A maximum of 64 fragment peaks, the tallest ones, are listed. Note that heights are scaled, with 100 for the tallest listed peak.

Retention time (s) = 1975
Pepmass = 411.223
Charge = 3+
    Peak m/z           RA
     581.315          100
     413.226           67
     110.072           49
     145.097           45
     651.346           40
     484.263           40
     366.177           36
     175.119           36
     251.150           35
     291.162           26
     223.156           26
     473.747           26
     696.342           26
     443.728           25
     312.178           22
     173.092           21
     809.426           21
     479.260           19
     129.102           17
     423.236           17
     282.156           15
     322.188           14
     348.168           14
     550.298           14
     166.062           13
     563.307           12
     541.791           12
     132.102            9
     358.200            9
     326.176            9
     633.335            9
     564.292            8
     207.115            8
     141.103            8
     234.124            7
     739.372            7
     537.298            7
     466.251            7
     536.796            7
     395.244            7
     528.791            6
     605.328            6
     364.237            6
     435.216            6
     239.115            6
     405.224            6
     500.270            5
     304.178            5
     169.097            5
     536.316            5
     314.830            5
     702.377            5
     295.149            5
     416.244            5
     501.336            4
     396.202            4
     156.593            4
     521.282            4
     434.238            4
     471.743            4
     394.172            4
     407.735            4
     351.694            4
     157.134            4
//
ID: TAIHIDPATHR
Conf.: confident
Runners-up: n/a
Molecular formula: C53H86N18O16
Monoisotopic mass: 1230.6469 Da
Matched intensity: 78%
Backbone bonds with an ion: 9 of 10
Observed mass: 1230.647 Da
Order taken from the database: T1-A2
Interpreted peaks: Imm-H (110.072), internal PA-CO (141.103), a2 (145.097), y2(2+) (156.593), internal PA (169.097), b2 (173.092), y1 (175.119), y3(2+) (207.115), internal IH-CO (223.156), y4-NH3(2+) (234.124), internal TH (239.115), internal IH (251.150), y5-H2O(2+) (282.156), y5(2+) (291.162), y2-NH3 (295.149), y2 (312.178), internal AIH (322.188), b6(2+) (326.176), internal IHI (364.237), internal HID (366.177), y3-NH3 (396.202), y3 (413.226), b4 (423.236), y4-H2O (466.251), y8(2+) (473.747), internal IHID (479.260), y4 (484.263), y9-H2O(2+) (521.282), b5 (536.316), y5-H2O (563.307), y5-NH3 (564.292), y5 (581.315), b6-H2O (633.335), b6 (651.346), y6 (696.342), y7 (809.426)

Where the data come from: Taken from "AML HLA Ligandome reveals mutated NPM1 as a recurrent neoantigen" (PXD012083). Sample source (organism): Homo sapiens. These peptides were analyzed without prior protease digestion. The experiment used HCD for fragmentation.